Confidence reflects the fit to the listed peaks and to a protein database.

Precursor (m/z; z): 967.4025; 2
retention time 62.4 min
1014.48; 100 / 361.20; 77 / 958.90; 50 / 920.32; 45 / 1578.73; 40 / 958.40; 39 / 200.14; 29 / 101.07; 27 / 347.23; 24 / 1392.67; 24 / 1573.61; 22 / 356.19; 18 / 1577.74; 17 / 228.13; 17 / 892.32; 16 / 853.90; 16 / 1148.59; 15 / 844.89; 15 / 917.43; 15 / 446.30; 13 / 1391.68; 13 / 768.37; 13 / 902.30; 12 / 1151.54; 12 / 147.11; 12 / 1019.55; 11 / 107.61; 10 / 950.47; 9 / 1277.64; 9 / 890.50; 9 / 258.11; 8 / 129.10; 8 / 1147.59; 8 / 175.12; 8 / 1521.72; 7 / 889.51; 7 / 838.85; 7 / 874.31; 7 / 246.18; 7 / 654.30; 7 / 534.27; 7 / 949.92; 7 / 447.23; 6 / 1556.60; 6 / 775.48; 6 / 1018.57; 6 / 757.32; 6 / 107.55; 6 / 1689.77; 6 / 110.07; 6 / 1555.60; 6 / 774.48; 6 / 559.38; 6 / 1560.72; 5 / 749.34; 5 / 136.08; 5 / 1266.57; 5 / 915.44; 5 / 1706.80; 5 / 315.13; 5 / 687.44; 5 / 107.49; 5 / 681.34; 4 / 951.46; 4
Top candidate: EQYSC(cam)DHPPASWDWR [99%]
Monoisotopic mass: 1932.7849 Da
Error: +2.8 ppm
Share of listed intensity explained: 50%
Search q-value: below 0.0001
Residues whose order the peaks leave open: E1-Q2, S4-C5, P9-A10, S11-D13
Matched peaks:
y8	1014.48
y2	361.20
parent-18(2+)+i	958.90
b7	920.32
parent-18(2+)	958.40
imm(Q)	101.07
b13	1573.61
a7	892.32
y7	917.43
y9	1151.54
b2	258.11
y1	175.12
y13(2+)	838.85
b13-18+i	1556.60
y12(2+)	757.32
imm(H)	110.07
b13-18	1555.60
y5	749.34
imm(Y)	136.08
y10	1266.57
Looks chimeric with: NLQGENEEEDSGAIVTVK, charge 2, m/z 966.46; its peaks: y1 147.11, b2 228.13, y2 246.18, y3 347.23, b3 356.19, y4 446.30, y5 559.38, y7 687.44, y8 774.48, y9 889.51, y11 1147.59

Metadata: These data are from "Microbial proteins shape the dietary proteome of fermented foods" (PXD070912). Recorded for this sample: material: tempeh; extract: SDS lysate, S-Trap tryptic peptides. The enzyme used for digestion was trypsin. The peptide ions were fragmented by HCD; the mass spectrometer was Orbitrap Exploris 480.